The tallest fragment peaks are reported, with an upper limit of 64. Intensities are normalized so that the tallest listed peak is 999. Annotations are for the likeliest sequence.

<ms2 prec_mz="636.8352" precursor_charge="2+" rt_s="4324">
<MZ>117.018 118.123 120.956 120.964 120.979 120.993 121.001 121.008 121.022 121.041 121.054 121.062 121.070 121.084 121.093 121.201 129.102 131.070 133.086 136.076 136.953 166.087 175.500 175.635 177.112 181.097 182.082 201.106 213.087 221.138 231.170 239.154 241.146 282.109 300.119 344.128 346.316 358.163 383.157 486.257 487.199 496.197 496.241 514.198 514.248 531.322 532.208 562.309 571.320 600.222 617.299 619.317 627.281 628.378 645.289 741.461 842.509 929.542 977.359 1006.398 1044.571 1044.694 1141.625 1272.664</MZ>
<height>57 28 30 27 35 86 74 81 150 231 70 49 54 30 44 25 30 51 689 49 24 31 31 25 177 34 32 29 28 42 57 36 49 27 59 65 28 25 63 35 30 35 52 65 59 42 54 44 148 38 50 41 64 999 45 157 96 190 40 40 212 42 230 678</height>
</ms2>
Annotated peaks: 231.17 = y2 +VL; 531.32 = y5 +GSR; 628.38 = y6 +P; 741.46 = y7 +L; 842.51 = y8 +T; 929.54 = y9 +S; 1044.57 = y10 +D; 1141.63 = y11 +P; 571.32 = y11²⁺; 344.13 = b3 +MPD; 532.21 = b5 +ST; 645.29 = b6 +L; 562.31 = y11-H2O²⁺; 514.20 = b5-H2O; 627.28 = b6-H2O; 201.11 = a2; 617.30 = a6; 1272.66 = prec; 213.09 = internal PD; 282.11 = internal PDS-H2O; 300.12 = internal PDS; 514.25 = internal PDSTL
Interpretation: MPDSTLPGSRVL
Match confidence: almost certain, 99%
Modified residues: none
Monoisotopic mass: 1271.6544 Da
Mass error: +1.2 ppm
Intensity explained: 54%
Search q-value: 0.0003
Source protein: Prostaglandin F2 receptor negative regulator (PTGFRN, Q9P2B2)
Protein positions: 320-331
Organism: Homo sapiens
Measured neutral mass: 1271.656 Da

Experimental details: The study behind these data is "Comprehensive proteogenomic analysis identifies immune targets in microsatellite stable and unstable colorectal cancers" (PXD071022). Species of origin: Homo sapiens. Recorded for this sample: material: primary tumor tissue (rectum); clinical group: rectum adenocarcinoma; extract: HLA class I peptides (W6/32 immunoprecipitation). A protease was not used on the sample before the peptides were measured. The peptides were measured on Orbitrap Ascend.